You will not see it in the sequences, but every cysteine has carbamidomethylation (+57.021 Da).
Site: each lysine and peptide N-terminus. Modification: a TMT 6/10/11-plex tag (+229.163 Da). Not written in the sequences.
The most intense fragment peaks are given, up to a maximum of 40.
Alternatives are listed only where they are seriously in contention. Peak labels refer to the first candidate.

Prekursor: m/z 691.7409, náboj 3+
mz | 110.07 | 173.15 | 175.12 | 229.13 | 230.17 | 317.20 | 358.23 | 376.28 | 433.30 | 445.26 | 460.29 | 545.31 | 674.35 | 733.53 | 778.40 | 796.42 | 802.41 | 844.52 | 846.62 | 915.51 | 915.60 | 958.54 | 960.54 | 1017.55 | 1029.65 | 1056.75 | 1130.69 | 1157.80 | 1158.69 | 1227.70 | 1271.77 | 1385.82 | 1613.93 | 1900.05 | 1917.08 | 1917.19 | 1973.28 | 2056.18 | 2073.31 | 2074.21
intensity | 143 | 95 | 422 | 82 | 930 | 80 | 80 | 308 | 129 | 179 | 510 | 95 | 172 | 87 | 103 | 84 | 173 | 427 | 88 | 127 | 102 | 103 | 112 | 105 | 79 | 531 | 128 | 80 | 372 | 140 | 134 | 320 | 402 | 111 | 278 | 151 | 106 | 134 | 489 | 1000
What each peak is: 175.12: y1 +R, 460.29: y4 +TLA, 317.20: b1 +S, 445.26: b2 +Q, 915.60: b4 +IK, 1029.65: b5 +N, 1158.69: b6 +E, 1271.77: b7 +I, 1385.82: b8 +N, 1613.93: b10 +ID, 229.13: y2-NH3, 1130.69: a6, 230.17: cleaved tag
Interpretation: SQIKNEINIDTLAR
Confidence in the match: confident
Molecular formula: C84[13C]8H159N23[15N]2O28; Calculated mass: 2072.1995 Da; Error: +0.6 ppm; Bonds covered: 9 of 13; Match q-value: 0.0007; Protein match: ER membrane protein complex subunit 1 (EMC1, Q8N766); Location: 514-527; Neutral mass: 2072.201 Da

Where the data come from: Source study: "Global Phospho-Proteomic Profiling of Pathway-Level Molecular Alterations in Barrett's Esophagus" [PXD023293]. The analysed material came from Homo sapiens. The sample: material: esophageal biopsy; multiplexed: Barrett's esophagus, paired adjacent normal and non-Barrett's control biopsies. Digest: trypsin. The instrument in this experiment was Q Exactive HF-X. Note that fragments of known charge are reported as if singly charged.